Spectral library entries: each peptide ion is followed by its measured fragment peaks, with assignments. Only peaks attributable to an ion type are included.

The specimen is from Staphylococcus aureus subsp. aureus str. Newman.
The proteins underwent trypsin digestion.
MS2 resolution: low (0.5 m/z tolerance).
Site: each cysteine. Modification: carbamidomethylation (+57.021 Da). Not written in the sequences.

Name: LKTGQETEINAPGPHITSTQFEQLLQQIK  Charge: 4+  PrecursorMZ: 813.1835
1035.47[1.00] b28(3+)|1052.61[0.28] b20(2+)|874.59[0.27] b24(3+)|
997.70[0.25] b27(3+) or y27-H2O(3+)|629.44[0.15] y5|794.23[0.13] b22(3+)|
870.63[0.11] y7|912.30[0.11] b25(3+)|719.15[0.11] b14(2+)|
836.78[0.09] b23(3+)|1254.78[0.08] b23(2+)|988.50[0.07] b19(2+)|
742.61[0.06] y6|516.36[0.06] y4|894.62[0.05] b17(2+)|
499.32[0.04] y4-NH3|498.38[0.03] y4-H2O
Estimated confidence: near certain

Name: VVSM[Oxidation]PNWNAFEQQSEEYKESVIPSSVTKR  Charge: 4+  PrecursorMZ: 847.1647
985.56[1.00] y25(3+)|1063.58[0.31] y27(3+)|774.60[0.13] y7|
830.43[0.05] b7|920.24[0.04] y16(2+)|915.06[0.04] y23(3+)|
775.52[0.04] y7 13C|387.87[0.03] y7(2+)|1221.97[0.02] y21(2+)|
1162.65[0.02] b10
Estimated confidence: very likely